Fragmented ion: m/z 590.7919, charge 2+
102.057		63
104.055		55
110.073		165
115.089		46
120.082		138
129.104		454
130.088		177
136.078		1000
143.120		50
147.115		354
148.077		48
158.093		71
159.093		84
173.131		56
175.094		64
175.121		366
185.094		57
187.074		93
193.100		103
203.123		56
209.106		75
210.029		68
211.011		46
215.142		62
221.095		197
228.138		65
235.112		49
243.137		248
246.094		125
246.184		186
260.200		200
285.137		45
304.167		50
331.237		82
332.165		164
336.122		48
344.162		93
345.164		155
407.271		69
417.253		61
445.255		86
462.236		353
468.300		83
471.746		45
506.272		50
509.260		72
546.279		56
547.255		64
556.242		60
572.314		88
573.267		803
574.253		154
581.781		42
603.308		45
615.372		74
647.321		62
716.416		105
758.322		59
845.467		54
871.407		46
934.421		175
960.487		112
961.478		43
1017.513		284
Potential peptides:
#1 YGS(+27.99)ETFHALK (prob. 90%)
Theoretical neutral mass: 1179.5560 Da
Mass error: +11.2 ppm
Explained intensity: 45%
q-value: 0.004
Observed mass: 1179.569 Da
Annotated peaks: E immonium 102.057, H immonium 110.073, F immonium 120.082, y1-H2O 129.104, y1-NH3 130.088, Y immonium 136.078, y1 147.115, a2 193.100, b2 221.095, y2 260.200, y3 331.237, b3 336.122, y4 468.300, y8-H2O++ 471.746, y9++ 509.260, precursor-H2O++ 581.781, y5 615.372, y6 716.416, y7 845.467, y8 960.487, y9 1017.513

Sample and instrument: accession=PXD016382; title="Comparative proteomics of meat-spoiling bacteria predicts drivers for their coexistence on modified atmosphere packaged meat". Conditions of this sample: material: bacterial cells; medium: meat simulation medium; time: exponential growth phase. Cleaved with trypsin. Fragment spectra were generated by HCD and measured on Q Exactive HF-X.